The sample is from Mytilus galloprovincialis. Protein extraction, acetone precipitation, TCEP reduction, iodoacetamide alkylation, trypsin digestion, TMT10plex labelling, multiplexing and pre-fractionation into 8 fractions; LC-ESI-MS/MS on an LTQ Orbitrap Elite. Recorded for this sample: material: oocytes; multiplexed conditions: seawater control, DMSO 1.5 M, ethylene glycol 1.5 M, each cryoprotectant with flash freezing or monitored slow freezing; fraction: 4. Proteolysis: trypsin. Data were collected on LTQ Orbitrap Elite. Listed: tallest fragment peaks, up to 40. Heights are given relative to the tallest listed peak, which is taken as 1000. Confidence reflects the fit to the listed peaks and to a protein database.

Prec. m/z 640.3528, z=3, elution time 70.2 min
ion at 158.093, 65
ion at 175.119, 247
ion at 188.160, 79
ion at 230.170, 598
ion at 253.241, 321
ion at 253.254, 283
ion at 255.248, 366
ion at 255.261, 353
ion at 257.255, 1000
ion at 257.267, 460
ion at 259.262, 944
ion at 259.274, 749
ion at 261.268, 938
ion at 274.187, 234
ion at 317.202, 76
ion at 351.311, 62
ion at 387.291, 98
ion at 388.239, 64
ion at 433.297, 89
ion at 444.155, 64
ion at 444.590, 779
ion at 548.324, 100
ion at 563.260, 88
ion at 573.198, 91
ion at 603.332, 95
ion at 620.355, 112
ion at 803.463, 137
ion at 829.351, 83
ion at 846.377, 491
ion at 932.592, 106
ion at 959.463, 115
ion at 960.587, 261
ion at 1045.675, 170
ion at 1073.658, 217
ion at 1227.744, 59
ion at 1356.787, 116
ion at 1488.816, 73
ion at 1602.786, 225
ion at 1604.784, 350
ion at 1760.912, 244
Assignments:
y1-NH3	158.09
y1	175.12
intact tag	230.17
y2	274.19
b1	317.20
b2	388.24
int. PGEC(+57.02)	444.16
y4	563.26
int. PGEC(+57.02)E	573.20
b4	603.33
y7-NH3	829.35
y7	846.38
a5	932.59
y8	959.46
b5	960.59
b8	1227.74
b9	1356.79
Leading candidate: (+229.16)-SASQK(+229.16)LPGEC(+57.02)EVR
Estimated probability: 0.99
Modified residues: a TMT 6/10/11-plex tag on the N-terminus, a TMT 6/10/11-plex tag on K5 and carbamidomethylation on C10; Theoretical neutral mass: 1918.0348 Da; Mass error: +0.9 ppm; Explained intensity: 26%; Bond coverage: 9 of 12; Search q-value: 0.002; Protein: Vitellogenin (MGAL_10B083961, A0A8B6F3S5); Measured neutral mass: 1918.037 Da; Peptide ends: one end was not made by the enzyme; Stretches of unproven order: S3-Q4, P7-G8, C10-E11